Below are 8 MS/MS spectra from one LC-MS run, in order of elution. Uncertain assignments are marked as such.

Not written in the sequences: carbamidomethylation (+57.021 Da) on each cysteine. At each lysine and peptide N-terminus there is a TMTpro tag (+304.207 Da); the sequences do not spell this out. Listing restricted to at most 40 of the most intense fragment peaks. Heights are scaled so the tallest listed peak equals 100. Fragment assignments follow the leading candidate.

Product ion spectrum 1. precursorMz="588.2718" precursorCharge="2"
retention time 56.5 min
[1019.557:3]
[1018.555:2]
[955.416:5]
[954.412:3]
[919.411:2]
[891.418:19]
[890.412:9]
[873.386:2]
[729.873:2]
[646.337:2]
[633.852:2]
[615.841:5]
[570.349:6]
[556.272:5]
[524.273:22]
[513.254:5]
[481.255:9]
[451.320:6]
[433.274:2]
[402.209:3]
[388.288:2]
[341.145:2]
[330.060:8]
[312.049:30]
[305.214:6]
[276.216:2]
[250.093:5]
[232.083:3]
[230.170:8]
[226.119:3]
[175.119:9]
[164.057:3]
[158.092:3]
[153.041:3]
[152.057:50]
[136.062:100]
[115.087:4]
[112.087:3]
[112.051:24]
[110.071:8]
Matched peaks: 175.119 = y1 +R; 158.092 = y1-NH3; 402.209 = y4-CH4SO; 646.337 = b3-CH4SO; 556.272 = precursor-CH4SO²⁺; 112.087 = immonium R-NH3; 305.214 = tag ion
Putative peptide: M(+15.99)EEM(+15.99)GSR
P(correct): 60%
Not ruled out: none found

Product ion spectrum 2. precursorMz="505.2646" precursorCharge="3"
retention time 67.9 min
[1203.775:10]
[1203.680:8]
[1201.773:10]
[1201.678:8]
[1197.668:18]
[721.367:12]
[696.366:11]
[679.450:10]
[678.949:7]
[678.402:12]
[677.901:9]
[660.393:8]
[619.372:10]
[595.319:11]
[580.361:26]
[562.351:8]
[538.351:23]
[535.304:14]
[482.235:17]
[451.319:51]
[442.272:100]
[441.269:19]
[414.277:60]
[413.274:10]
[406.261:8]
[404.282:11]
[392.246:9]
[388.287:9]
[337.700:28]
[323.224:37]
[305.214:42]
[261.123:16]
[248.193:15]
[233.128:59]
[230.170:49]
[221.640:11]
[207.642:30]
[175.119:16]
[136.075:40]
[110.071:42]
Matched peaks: 175.119 = y1 +R; 482.235 = y4 +SYG; 595.319 = y5 +L; 696.366 = y6 +T; 406.261 = b1 +T; 535.304 = b2 +E; 721.367 = b4 +EG; 136.075 = immonium Y; 305.214 = tag ion
Putative peptide: TEEGPTLSYGR
P(correct): 90%
Not ruled out: none found
PTMs: only the fixed ones; Backbone bonds with an ion: 7 of 10

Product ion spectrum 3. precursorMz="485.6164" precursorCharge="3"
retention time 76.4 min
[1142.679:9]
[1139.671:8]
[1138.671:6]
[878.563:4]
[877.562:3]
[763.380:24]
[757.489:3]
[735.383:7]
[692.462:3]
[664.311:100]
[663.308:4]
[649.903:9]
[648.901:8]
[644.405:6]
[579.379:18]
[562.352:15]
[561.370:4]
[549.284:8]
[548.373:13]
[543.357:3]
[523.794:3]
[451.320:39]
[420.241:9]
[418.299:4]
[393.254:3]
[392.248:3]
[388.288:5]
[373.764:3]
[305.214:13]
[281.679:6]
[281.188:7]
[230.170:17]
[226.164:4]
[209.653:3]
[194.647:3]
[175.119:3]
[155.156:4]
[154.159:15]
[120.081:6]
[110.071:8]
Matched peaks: 451.320 = y1 +K; 226.164 = y1²⁺; 579.379 = y2 +Q; 692.462 = y3 +L; 420.241 = b1 +D; 549.284 = b2 +E; 664.311 = b3 +D; 763.380 = b4 +V; 561.370 = y2-H2O; 562.352 = y2-NH3; 281.679 = y2-NH3²⁺; 392.248 = a1; 735.383 = a4; 305.214 = tag ion
Putative peptide: DEDVLQK
P(correct): 99%
Not ruled out: none found
PTMs: only the fixed ones; Backbone bonds with an ion: 6 of 6

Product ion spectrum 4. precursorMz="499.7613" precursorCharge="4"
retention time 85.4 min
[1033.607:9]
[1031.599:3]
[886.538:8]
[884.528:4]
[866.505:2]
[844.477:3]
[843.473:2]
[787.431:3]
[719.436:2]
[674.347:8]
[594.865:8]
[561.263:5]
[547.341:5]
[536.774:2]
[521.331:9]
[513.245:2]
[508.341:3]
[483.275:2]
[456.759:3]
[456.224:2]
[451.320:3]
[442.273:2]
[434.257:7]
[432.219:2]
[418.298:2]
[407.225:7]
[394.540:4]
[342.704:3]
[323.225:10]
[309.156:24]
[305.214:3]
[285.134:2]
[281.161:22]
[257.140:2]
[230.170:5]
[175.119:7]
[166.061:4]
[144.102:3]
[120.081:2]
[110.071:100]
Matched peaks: 175.119 = y1 +R; 432.219 = y3 +QE; 561.263 = y4 +E; 674.347 = y5 +L; 787.431 = y6 +L; 434.257 = b1 +E; 547.341 = b2 +L; 342.704 = b3²⁺ +H; 407.225 = b4²⁺ +E; 456.759 = b5²⁺ +V; 536.774 = b6²⁺ +C; 110.071 = immonium H; 305.214 = tag ion
Putative peptide: ELHEVCHLLEQER
P(correct): 99%
Not ruled out: none found
PTMs: only the fixed ones; Backbone bonds with an ion: 11 of 12

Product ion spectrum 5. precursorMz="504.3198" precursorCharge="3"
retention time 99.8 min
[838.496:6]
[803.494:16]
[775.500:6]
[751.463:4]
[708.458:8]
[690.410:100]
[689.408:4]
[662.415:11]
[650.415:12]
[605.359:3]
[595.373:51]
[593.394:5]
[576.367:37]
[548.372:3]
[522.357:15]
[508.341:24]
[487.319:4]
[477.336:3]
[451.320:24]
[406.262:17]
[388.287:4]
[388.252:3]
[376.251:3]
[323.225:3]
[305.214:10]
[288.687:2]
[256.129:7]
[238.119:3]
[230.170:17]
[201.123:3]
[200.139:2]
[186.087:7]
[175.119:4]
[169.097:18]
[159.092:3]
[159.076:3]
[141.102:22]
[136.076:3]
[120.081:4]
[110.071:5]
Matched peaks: 451.320 = y1 +K; 508.341 = y2 +G; 595.373 = y3 +S; 708.458 = y4 +L; 406.262 = b1 +T; 576.367 = b3 +VA; 690.410 = b4 +N; 803.494 = b5 +L; 487.319 = b2-H2O; 477.336 = a2; 548.372 = a3; 662.415 = a4; 775.500 = a5; 186.087 = int(AN); 201.123 = int(LS); 305.214 = tag ion
Putative peptide: TVANLLSGK
P(correct): 99%
Not ruled out: none found
PTMs: only the fixed ones; Backbone bonds with an ion: 7 of 8

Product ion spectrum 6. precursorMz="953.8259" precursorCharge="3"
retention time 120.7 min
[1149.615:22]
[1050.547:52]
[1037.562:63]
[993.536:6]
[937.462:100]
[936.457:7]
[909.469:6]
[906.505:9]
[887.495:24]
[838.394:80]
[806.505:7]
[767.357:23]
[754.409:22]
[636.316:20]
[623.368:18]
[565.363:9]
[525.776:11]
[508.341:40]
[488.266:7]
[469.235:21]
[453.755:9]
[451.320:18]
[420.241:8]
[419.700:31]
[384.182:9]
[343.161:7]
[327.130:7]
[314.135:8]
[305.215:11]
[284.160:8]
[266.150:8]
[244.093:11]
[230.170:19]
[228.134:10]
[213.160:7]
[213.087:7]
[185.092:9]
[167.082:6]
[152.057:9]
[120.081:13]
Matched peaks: 451.320 = y1 +K; 508.341 = y2 +G; 623.368 = y3 +D; 754.409 = y4 +M; 1037.562 = y7 +PSV; 420.241 = b1 +D; 636.316 = b3 +SE; 767.357 = b4 +M; 838.394 = b5 +A; 937.462 = b6 +V; 1050.547 = b7 +I; 1149.615 = b8 +V; 909.469 = a6; 167.082 = int(PS-H2O); 185.092 = int(PS); 213.160 = int(VI); 228.134 = int(VQ); 244.093 = int(QD); 266.150 = int(VPS-H2O); 284.160 = int(VPS); 343.161 = int(VQD); 305.215 = tag ion
Putative peptide: DSEMAVIVQDTETVPSVMDGK
P(correct): 99%
Not ruled out: none found
PTMs: only the fixed ones; Backbone bonds with an ion: 12 of 20

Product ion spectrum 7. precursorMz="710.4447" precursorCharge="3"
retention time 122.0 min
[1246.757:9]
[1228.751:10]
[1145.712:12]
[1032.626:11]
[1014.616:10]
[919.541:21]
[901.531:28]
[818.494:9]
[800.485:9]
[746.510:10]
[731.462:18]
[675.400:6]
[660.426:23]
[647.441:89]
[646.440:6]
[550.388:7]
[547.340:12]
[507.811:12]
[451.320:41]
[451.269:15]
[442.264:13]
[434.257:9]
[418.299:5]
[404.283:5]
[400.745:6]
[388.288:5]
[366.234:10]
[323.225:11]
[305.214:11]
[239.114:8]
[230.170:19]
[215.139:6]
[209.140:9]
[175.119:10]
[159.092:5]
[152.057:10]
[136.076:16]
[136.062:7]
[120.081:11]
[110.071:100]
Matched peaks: 451.320 = y1 +K; 550.388 = y2 +V; 647.441 = y3 +P; 746.510 = y4 +V; 434.257 = b1 +E; 547.340 = b2 +L; 660.426 = b3 +L; 731.462 = b4 +A; 818.494 = b5 +S; 919.541 = b6 +T; 1032.626 = b7 +I; 1145.712 = b8 +L; 1246.757 = b9 +T; 800.485 = b5-H2O; 901.531 = b6-H2O; 1014.616 = b7-H2O; 1228.751 = b9-H2O; 215.139 = int(TI); 239.114 = int(TH); 451.269 = int(LTHV); 110.071 = immonium H; 305.214 = tag ion
Putative peptide: ELLASTILTHVPVK
P(correct): 99%
Not ruled out: none found
PTMs: only the fixed ones; Backbone bonds with an ion: 13 of 13

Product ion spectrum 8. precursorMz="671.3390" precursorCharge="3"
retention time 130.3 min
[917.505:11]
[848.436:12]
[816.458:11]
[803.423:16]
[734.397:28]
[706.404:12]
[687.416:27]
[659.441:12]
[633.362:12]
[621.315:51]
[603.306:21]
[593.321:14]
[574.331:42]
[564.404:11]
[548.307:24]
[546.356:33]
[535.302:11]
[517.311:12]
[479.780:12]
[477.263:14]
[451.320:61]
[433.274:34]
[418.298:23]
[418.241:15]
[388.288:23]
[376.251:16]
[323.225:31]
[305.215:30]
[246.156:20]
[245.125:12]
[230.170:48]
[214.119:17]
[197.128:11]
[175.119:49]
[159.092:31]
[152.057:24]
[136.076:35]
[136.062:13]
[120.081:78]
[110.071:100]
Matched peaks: 175.119 = y1 +R; 418.241 = y4 +GVS; 517.311 = y5 +V; 574.331 = y6 +G; 687.416 = y7 +I; 816.458 = y8 +E; 917.505 = y9 +T; 477.263 = b2 +GD; 621.315 = b4 +GS; 734.397 = b5 +L; 245.125 = y2-NH3; 603.306 = b4-H2O; 803.423 = b6-H2O; 593.321 = a4; 706.404 = a5; 214.119 = int(GVG); 305.215 = tag ion
Putative peptide: GDGSLSCNTEIGVGVSR
P(correct): 99%
Not ruled out: none found
PTMs: only the fixed ones; Backbone bonds with an ion: 10 of 16

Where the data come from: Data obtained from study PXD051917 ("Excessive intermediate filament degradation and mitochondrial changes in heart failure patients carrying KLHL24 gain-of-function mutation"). Sample: Homo sapiens. Cardiomyocytes were lysed in SDS, reduced, alkylated, digested with trypsin, labelled with TMTpro, pooled and split into 20 high-pH fractions. FFPE heart tissue was digested label-free. Both were run on nanoLC C18 with Orbitrap Exploris 480 DDA. Proteins were digested with trypsin. Spectra were acquired by HCD fragmentation; the instrument was Orbitrap Exploris 480.